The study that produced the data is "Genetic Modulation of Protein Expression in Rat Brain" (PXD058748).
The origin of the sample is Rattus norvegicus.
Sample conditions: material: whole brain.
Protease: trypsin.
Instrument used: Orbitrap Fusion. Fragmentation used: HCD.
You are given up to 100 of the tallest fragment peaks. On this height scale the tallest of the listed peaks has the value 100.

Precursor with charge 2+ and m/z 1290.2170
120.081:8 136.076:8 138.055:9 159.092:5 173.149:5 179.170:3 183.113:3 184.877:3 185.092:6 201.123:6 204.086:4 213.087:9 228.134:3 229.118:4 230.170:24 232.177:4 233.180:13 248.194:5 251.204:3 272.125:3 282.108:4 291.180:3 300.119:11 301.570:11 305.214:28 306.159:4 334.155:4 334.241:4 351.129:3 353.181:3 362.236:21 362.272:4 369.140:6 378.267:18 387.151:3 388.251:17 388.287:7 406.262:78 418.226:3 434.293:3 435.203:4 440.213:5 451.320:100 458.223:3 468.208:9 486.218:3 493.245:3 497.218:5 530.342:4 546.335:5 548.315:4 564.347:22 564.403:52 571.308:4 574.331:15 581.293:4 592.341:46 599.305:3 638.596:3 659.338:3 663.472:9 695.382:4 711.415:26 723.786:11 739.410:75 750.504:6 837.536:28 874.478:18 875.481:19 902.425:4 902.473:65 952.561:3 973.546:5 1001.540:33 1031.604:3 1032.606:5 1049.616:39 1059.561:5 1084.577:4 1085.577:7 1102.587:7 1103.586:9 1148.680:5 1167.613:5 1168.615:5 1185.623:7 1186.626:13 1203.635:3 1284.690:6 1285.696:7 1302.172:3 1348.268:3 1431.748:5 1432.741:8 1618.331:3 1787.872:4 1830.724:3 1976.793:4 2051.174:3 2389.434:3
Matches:
#1 [TMTpro]-TWFYVTTVEVPDSSVLK[TMTpro] | 0.99
PTMs: a TMTpro tag on the N-terminus and a TMTpro tag on K17 | Monoisotopic mass: 2578.4180 Da | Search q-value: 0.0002
Assigned peaks: Imm-F at 120.08; Imm-Y at 136.08; Imm-W at 159.09; internal VT-18 at 183.11; internal PD-28 at 185.09; internal VT at 201.12; internal PD at 213.09; internal VE at 229.12; internal PDS-18 at 282.11; internal PDS at 300.12; cleaved tag at 305.21; internal WF-28 at 306.16; internal WF at 334.16; a1 at 378.27; internal PDSS at 387.15; b1 at 406.26; y1-17 at 434.29; y1 at 451.32; internal PDSSV at 486.22; internal WFY at 497.22; a2 at 564.35; y2 at 564.40; b2-18 at 574.33; b2 at 592.34; internal PDSSVL at 599.31; y3 at 663.47; a3 at 711.42; b3 at 739.41; y4 at 750.50; y5 at 837.54; a4 at 874.48; a4 M+1 at 875.48; b4 at 902.47; y6 at 952.56; a5 at 973.55; b5 at 1001.54; y7-18 at 1031.60; y7 at 1049.62; b6-18 at 1084.58; b6 at 1102.59; b6 M+1 at 1103.59; y8 at 1148.68; b7-18 at 1185.62; b7 at 1203.64; b8-18 at 1284.69; b8-18 M+1 at 1285.70; b9 at 1431.75; b9 M+1 at 1432.74